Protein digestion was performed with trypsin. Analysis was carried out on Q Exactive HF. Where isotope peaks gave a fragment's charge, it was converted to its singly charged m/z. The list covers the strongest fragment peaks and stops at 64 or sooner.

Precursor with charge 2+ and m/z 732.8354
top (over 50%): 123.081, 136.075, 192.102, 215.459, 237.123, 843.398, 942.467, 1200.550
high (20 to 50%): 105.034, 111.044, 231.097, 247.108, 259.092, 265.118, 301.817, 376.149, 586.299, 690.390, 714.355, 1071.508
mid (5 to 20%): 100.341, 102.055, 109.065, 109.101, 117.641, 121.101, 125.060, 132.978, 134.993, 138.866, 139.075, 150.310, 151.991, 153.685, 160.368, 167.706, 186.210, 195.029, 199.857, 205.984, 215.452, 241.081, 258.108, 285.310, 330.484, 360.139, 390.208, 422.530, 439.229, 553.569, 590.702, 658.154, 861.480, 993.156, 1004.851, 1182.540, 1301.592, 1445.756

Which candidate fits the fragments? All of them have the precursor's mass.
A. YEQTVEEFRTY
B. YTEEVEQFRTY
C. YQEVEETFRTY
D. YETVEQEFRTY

Selected: B, YTEEVEQFRTY. Matched b and y ions stand at 4 for A, 10 for B, 4 for C and 6 for D.

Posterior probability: 99%
Peak identities: 102.06 -> E immonium, 136.08 -> Y immonium, 231.10 -> internal-TE, 237.12 -> a_2+, 241.08 -> internal-EE-H2O, 247.11 -> b_2-H2O+, 258.11 -> internal-EQ, 259.09 -> internal-EE, 265.12 -> b_2+, 360.14 -> internal-TEE, 376.15 -> b_3-H2O+, 439.23 -> y_3+, 586.30 -> y_4+, 714.36 -> y_5+, 843.40 -> y_6+, 942.47 -> y_7+, 1071.51 -> y_8+, 1182.54 -> b_9+, 1200.55 -> y_9+, 1301.59 -> y_10+